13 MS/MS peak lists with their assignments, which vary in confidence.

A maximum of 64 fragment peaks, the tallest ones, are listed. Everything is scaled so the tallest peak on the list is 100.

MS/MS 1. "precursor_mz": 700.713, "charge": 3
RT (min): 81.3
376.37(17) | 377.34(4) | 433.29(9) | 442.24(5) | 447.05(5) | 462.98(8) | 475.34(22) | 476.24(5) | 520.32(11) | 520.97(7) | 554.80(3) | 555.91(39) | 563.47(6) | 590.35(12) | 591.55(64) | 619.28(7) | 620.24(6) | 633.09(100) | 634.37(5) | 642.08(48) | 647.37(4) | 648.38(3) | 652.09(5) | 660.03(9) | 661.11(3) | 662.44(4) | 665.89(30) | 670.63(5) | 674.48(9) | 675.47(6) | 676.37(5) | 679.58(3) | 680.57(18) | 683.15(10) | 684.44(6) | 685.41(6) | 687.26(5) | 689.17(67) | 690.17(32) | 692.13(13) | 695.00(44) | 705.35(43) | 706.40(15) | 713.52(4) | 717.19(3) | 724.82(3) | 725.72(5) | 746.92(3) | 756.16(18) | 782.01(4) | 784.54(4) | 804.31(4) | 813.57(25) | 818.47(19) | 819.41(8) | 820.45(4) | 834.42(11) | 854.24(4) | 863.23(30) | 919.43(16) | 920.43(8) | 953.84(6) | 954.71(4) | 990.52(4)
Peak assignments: y1 (376.37); y2 (475.34); y3 (590.35); y4 (705.35); y5 (818.47); y6 (919.43); y7 (990.52); b6^2+ (462.98); b7^2+ (520.32); b8^2+ (555.91); b9^2+ (591.55); b10^2+ (642.08); b12^2+ (756.16); b13^2+ (813.57); b14^2+ (863.23); b10-H2O^2+ (633.09); precursor-H2O^3+ (695.00); y1 13C (377.34); y2 13C (476.24); y4 13C (706.40); y5 13C (819.41); y6 13C (920.43)
Assignment: (+229.16)-DLLSHEDAATLN(+0.98)DVK(+229.16) [secure]
Elemental formula: C85[13C]8H152N20[15N]2O32
Share of listed intensity explained: 61%
Bond coverage: 9 of 14
Order not fixed by the main ion series: D1-E6

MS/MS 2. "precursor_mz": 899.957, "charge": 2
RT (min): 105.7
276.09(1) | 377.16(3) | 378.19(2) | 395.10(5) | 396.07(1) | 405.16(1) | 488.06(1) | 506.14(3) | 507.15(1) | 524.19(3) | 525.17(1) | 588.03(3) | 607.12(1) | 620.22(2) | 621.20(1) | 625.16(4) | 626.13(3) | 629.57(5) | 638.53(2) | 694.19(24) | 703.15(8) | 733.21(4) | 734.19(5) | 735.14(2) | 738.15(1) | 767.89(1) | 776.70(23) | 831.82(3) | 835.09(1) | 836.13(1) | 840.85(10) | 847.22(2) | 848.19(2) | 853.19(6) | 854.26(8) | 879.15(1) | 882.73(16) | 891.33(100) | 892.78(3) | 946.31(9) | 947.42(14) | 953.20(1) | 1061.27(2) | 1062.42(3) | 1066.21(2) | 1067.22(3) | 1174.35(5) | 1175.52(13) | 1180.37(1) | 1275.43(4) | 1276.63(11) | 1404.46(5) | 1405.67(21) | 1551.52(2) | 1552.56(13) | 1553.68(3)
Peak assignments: y3 (395.10); y4 (524.19); y5 (625.16); y6 (738.15); y7 (853.19); b1 (377.16); b4 (620.22); b5 (733.21); b7 (946.31); b8 (1061.27); b9 (1174.35); b10 (1275.43); y4-H2O (506.14); y3 13C (396.07); y4 13C (525.17)
Assignment: (+229.16)-FDGALNVDLTEFQT [secure]
Elemental formula: C78[13C]4H124N17[15N]O27
Share of listed intensity explained: 14%
Bond coverage: 8 of 13
Order not fixed by the main ion series: D2-A4, N6-V7, F12-T14

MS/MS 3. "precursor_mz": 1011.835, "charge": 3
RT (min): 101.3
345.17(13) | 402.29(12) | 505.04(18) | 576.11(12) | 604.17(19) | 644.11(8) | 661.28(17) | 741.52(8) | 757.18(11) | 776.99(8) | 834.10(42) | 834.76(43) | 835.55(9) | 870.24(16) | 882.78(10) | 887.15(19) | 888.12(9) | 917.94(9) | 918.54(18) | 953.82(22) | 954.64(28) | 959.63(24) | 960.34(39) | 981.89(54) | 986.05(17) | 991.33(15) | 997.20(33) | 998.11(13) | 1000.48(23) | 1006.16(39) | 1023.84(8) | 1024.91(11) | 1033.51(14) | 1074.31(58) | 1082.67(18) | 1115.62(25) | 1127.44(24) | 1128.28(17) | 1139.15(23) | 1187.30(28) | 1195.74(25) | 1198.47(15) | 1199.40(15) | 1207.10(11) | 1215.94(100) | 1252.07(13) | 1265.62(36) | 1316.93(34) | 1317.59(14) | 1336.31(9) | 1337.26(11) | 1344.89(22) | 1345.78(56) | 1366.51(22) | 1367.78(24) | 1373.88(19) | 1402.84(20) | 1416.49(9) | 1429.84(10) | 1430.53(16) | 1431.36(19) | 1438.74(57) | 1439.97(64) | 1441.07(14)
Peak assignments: no ion series assigned
Assignment: unassigned

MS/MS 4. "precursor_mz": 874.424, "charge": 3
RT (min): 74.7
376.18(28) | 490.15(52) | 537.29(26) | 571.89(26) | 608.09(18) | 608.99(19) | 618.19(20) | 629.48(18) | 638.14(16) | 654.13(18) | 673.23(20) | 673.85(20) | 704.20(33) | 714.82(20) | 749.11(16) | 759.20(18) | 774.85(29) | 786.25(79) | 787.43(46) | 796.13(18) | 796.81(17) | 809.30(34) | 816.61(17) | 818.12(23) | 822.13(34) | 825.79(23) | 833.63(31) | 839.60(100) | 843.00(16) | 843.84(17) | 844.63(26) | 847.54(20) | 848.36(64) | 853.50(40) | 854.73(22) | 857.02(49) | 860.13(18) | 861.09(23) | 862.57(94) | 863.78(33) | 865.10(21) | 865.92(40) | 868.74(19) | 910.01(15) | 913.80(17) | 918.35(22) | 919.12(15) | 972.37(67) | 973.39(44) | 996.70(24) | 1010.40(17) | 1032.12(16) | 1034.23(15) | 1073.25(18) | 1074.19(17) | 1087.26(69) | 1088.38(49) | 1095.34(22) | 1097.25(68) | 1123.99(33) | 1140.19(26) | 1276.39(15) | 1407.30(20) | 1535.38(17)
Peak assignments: y1 (376.18); y2 (490.15); y3 (618.19); y8 (1087.26); y9^2+ (608.09); y10^2+ (673.85); y12^2+ (774.85); y13^2+ (825.79); y14^2+ (918.35); b4 (673.23); b5 (786.25); b6 (972.37); b7^2+ (537.29); b9^2+ (638.14); b10^2+ (704.20); b12^2+ (796.13); b13^2+ (844.63); b18^2+ (1123.99); b5 13C (787.43); b6 13C (973.39); y8 13C (1088.38)
Assignment: (+229.16)-DNLTLWTSDMQGD(-18.01)GEEQNK(+229.16) [uncertain]; (+229.16)-DNLTLWTSDMQGDGE(-18.01)EQNK(+229.16) [outside chance]; (+229.16)-DNLTLWTSDMQGDGEE(-18.01)QNK(+229.16) [outside chance]; (+229.16)-DNLTLWTSD(-18.01)MQGDGEEQNK(+229.16) [outside chance]
The peaks do not settle the modification site.

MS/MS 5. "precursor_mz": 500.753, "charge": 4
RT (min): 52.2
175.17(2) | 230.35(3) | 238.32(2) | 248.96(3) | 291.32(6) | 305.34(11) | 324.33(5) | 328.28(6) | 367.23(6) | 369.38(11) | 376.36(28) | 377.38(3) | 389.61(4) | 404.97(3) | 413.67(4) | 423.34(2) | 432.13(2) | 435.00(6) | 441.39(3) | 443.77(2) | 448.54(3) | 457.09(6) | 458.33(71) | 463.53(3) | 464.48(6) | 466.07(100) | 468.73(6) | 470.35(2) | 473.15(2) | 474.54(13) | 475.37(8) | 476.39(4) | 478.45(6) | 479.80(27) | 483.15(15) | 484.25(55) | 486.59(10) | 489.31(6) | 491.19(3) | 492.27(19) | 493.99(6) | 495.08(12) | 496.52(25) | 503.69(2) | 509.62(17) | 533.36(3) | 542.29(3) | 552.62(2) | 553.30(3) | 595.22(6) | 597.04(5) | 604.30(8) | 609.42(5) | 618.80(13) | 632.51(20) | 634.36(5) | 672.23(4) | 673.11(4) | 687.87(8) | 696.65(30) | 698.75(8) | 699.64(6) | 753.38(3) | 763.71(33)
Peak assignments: no ion series assigned
Assignment: unknown

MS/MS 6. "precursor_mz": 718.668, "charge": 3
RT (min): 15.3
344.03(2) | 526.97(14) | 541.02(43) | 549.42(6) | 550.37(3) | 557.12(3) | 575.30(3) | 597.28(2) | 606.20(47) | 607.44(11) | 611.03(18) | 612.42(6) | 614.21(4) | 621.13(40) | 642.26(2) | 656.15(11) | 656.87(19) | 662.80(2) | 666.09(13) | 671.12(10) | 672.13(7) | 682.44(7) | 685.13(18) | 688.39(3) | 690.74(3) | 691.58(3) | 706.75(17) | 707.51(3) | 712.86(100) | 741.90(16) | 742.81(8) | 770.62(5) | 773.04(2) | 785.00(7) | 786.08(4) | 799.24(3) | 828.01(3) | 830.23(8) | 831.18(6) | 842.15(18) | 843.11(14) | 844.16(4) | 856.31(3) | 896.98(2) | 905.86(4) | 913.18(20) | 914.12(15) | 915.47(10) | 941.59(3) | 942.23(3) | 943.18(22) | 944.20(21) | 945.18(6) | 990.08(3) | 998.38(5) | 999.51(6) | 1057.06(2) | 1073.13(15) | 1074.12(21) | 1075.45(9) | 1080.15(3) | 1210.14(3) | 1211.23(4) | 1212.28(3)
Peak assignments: y7 (557.12); y8 (614.21); y9 (671.12); y11 (842.15); y12 (913.18); y13 (1073.13); y14^2+ (606.20); y16^2+ (690.74); b1 (344.03); b9 (830.23); b10 (943.18); b12^2+ (621.13); b13^2+ (656.15); b14^2+ (685.13); b15^2+ (741.90); b6-H2O (611.03); b11^2+ or y20-H2O^3+ (541.02)
Assignment: (+229.16)-NGGGGGGSGLHC(+57.02)AGNGGGGGGGPR selected as M+1 [favoured]; (+229.16)-NGGGGGGSGLHC(+57.02)AGN(+0.98)GGGGGGGPR [outside chance]
Deamidation and a 13C precursor both add about 1 Da.

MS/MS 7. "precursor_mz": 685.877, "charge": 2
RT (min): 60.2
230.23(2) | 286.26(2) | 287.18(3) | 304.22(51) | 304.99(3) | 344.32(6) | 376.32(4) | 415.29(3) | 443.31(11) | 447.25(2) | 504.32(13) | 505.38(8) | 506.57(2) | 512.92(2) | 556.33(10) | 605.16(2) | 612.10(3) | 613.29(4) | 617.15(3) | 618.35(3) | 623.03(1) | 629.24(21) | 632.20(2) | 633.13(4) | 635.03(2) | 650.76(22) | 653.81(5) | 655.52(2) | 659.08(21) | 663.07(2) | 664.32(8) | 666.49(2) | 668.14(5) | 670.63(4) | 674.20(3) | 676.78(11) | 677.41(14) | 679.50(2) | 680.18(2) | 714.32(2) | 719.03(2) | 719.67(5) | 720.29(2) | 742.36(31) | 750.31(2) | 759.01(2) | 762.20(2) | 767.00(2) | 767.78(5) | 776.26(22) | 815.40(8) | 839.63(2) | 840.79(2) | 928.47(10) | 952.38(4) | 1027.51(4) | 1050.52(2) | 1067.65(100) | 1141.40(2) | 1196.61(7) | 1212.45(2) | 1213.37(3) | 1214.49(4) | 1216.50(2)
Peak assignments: y2 (304.22); y5 (629.24); y7 (815.40); y8 (928.47); y9 (1027.51); b1 (344.32); b2 (443.31); b3 (556.33); b4 (613.29); b5 (742.36); b8 (1067.65); b9 (1196.61); y2-NH3 (287.18); b8-NH3 (1050.52); a2 (415.29); precursor-H2O^2+ (676.78)
Assignment: (+229.16)-NVIGEPIDER [secure]
Elemental formula: C56[13C]4H100N15[15N]O20
Share of listed intensity explained: 57%
Bond coverage: 7 of 9
Order not fixed by the main ion series: P6-D8

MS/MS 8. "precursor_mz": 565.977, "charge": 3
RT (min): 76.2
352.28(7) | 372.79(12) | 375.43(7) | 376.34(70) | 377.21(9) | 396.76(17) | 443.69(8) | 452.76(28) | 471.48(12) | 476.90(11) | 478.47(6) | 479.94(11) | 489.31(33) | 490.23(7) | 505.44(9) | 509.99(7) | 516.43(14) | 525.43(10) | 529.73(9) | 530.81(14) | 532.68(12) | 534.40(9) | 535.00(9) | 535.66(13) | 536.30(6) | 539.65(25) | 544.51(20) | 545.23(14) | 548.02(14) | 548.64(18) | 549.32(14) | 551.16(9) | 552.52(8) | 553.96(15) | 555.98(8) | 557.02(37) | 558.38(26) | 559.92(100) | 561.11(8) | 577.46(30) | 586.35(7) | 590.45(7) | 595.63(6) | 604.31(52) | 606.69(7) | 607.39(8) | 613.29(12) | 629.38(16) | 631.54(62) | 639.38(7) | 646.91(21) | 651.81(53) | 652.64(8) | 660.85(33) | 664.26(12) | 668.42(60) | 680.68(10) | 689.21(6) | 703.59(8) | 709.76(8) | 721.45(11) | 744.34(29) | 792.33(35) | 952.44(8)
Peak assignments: y1 (376.34); y2 (489.31); y3 (558.38); y4 (629.38); y5 (744.34); y6^2+ (452.76); b2 (478.47); b3 (577.46); b4 (664.26); b5 (721.45); b6 (792.33); b6^2+ (396.76); b7 (952.44); b7^2+ (476.90); b8^2+ (534.40); b10^2+ (604.31); b11^2+ (660.85); b11-H2O^2+ (651.81); a3 (549.32); y1 13C (377.21); y2 13C (490.23)
Assignment: (+229.16)-TFVSGAC(+57.02)DAS(-18.01)IK(+229.16) [probable]
Elemental formula: C69[13C]8H124N16[15N]2O22S
Share of listed intensity explained: 43%
Bond coverage: 10 of 11
Order not fixed by the main ion series: T1-F2

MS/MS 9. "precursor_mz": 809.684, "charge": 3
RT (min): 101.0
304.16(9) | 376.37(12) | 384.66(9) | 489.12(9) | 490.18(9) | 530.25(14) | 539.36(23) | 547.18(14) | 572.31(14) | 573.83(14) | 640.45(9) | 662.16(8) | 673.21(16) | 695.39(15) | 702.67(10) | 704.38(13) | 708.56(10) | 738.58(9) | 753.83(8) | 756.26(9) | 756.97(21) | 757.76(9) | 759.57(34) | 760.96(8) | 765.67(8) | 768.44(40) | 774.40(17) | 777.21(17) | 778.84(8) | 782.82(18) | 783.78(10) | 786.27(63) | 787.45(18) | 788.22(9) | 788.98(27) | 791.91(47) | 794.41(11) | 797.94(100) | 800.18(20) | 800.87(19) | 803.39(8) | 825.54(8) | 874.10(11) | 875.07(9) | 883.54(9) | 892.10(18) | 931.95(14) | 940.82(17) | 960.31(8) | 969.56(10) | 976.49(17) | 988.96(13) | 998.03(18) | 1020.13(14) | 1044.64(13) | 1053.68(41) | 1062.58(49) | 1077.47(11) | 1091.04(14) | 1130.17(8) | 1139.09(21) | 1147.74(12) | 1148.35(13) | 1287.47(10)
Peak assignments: y3 (304.16); y6 (547.18); y7 (662.16); y8 (777.21); y9 (892.10); y10 (1020.13); y11 (1148.35); b3 (572.31); b4 (673.21); b5 (786.27); b6 (976.49); b7 (1077.47); b10^2+ (704.38); b11^2+ (768.44); b12^2+ (825.54); b13^2+ (883.54); b14^2+ (940.82); b15^2+ (969.56); b16^2+ (998.03); b17^2+ (1062.58); b18^2+ (1091.04); b10-H2O^2+ (695.39); b11-H2O^2+ (759.57); b14-H2O^2+ (931.95); b16-H2O^2+ (988.96); b17-H2O^2+ (1053.68); b19-H2O^2+ (1139.09); b5 13C (787.45)
Assignment: (+229.16)-DNLTLW(+3.99)TSDQQDDDGGEGNN [probable]
Elemental formula: C94[13C]4H148N27[15N]O44
Share of listed intensity explained: 50%
Bond coverage: 15 of 19
Order not fixed by the main ion series: D1-L3, S8-D9

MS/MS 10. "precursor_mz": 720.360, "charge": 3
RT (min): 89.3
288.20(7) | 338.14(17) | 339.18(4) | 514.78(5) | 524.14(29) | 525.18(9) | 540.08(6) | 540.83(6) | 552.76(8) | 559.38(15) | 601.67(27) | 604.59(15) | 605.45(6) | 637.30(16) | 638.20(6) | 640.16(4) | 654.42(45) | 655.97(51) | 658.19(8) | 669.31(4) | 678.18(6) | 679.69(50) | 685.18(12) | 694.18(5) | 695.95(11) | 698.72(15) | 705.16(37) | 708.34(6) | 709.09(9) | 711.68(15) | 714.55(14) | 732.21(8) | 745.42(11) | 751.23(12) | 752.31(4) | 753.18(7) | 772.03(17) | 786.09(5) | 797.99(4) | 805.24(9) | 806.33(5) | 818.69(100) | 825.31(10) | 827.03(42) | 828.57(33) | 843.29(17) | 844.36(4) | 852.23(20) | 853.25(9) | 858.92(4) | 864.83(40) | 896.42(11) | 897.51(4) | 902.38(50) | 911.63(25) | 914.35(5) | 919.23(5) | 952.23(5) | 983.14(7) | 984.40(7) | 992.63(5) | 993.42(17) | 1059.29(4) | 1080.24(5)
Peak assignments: y2 (338.14); y4 (524.14); y5 (637.30); y7 (852.23); y9^2+ (540.83); b4 (658.19); b5 (805.24); b6 (919.23); b8^2+ (604.59); b9^2+ (654.42); b10^2+ (705.16); b12^2+ (818.69); b14^2+ (911.63); b15^2+ (993.42); b10-H2O^2+ (695.95); y6 or y12^2+ (751.23); b14-H2O^2+ or b6-NH3 (902.38); precursor-H2O^3+ (714.55); y4 13C (525.18); y5 13C (638.20); b5 13C (806.33); y7 13C (853.25)
Assignment: (+229.16)-SLDLFNC(+57.02)EVTNLN(+0.98)AYR [uncertain]

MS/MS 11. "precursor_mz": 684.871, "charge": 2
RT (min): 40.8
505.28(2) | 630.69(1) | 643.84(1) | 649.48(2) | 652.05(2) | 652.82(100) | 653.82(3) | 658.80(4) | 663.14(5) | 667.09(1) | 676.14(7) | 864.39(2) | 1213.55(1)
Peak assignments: no ion series assigned
Assignment: (+229.16)-ATM(+15.99)SGVTTSLR [uncertain]

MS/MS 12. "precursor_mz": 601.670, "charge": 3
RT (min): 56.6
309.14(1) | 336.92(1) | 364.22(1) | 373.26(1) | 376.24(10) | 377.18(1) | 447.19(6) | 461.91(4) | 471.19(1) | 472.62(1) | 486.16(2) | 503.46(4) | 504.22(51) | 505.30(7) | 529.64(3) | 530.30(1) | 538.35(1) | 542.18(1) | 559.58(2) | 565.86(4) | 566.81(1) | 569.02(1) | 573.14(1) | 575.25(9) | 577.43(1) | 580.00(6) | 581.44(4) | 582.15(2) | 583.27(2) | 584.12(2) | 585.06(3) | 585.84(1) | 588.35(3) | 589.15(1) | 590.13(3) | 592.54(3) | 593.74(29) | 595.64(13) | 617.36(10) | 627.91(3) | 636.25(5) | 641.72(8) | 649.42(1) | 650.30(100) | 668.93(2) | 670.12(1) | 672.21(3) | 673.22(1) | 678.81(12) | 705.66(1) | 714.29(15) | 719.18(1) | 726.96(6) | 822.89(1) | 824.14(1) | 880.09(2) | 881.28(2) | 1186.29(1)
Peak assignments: y1 (376.24); y2 (447.19); y3 (504.22); y4 (617.36); b9^2+ (593.74); b10^2+ (650.30); b11^2+ (678.81); b12^2+ (714.29); y3-H2O (486.16); b10-H2O^2+ or b10-NH3^2+ (641.72); precursor-H2O^3+ (595.64); y1 13C (377.18); y3 13C (505.30)
Assignment: (+229.16)-IQAGQC(+57.02)GNQIGAK(+229.16) [uncertain]; (+229.16)-LQAGQC(+57.02)GNQIGAK(+229.16) [uncertain]
I/L variants: identical fragment masses.

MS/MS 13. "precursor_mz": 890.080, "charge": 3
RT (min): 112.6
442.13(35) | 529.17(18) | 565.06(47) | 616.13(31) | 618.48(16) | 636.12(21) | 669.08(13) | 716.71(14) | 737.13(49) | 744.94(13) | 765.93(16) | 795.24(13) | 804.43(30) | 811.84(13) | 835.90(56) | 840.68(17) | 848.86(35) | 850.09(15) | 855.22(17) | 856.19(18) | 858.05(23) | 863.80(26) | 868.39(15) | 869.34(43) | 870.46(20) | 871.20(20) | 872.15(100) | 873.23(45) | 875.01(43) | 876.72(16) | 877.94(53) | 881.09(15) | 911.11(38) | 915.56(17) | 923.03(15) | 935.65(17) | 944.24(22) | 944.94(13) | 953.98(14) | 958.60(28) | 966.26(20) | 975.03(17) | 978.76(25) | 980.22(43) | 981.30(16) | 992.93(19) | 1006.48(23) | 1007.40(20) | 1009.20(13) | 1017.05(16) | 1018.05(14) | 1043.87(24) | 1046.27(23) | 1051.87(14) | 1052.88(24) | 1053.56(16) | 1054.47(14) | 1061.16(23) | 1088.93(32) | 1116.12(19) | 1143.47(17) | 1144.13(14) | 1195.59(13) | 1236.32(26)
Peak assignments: y4 (565.06); y5 (636.12); y6 (737.13); y8 (980.22); y12^2+ (716.71); y16^2+ (978.76); b2 (442.13); b3 (529.17); b4 (616.13); b10^2+ (669.08); b15^2+ (966.26); b16^2+ (1017.05); b13-H2O^2+ (835.90); y8 13C (981.30)
Assignment: (+229.16)-LVSSPC(+57.02)C(+47.98)IVTSTYGWTANM(+15.99)ER [favoured]

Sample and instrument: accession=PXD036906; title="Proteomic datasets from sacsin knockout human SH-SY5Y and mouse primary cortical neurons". In terms of species, the sample is from Mus musculus. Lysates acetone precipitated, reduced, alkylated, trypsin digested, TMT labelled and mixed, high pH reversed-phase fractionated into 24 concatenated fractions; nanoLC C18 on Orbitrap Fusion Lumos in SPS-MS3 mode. Cleaved with trypsin. Note that fragmentation was by CID. Fragments were measured at unit resolution, so match them within 0.5 m/z.